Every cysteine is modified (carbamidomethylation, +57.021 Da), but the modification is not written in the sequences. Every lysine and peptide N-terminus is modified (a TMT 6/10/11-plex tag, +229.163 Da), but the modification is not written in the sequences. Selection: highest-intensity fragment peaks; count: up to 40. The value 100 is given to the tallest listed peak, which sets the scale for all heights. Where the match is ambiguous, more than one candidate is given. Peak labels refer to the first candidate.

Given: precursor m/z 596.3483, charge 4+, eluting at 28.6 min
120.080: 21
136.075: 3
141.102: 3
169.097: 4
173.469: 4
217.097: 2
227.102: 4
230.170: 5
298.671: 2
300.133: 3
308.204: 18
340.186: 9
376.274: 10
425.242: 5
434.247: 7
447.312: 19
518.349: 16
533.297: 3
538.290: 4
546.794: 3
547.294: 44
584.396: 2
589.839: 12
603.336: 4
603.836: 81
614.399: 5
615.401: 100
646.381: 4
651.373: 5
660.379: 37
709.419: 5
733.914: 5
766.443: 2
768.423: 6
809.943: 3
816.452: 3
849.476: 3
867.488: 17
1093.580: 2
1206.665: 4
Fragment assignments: 615.401 (y4) | 603.836 (b10++) | 547.294 (b9++) | 660.379 (b11++) | 120.080 (imm F) | 447.312 (y2) | 308.204 (y4++) | 867.488 (b7) | 518.349 (y3) | 376.274 (y1) | 340.186 (int. PEL) | 434.247 (b7++) | 768.423 (b13-H2O++) | 709.419 (b5) | 651.373 (b11-H2O++) | 733.914 (b12++) | 425.242 (b7-H2O++) | 230.170 (whole tag) | 538.290 (b9-H2O++) | 169.097 (int. PA) | 1206.665 (b10) | 227.102 (int. PE) | 849.476 (b7-H2O) | 141.102 (int. PA-CO) | 298.671 (b4++) | 1093.580 (b9) | 766.443 (b6)
Candidate: AGHTIGTPELLFSTIPAAK
Probability: 0.99
Other possibilities: none in contention
Modifications: only the fixed ones | Chemical formula: C104[13C]8H182N24[15N]2O30 | Mass error: -3.5 ppm | Share of listed intensity explained: 90% | Species: Chaetomium thermophilum | Residues whose order the peaks leave open: A1-T4, P8-E9, S13-I15

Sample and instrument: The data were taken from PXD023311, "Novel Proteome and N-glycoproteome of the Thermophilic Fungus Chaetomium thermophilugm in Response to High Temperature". Species sampled: Thermochaetoides thermophila. Recorded for this sample: strain: CGMCC 3.17990; material: mycelium; medium: CCM medium; time: 3 days growth; temperature: 30, 50 and 55 °C mixed in one TMT set; fraction: 2. Protease for the digest: trypsin. Instrument = Q Exactive Plus; fragmentation = HCD.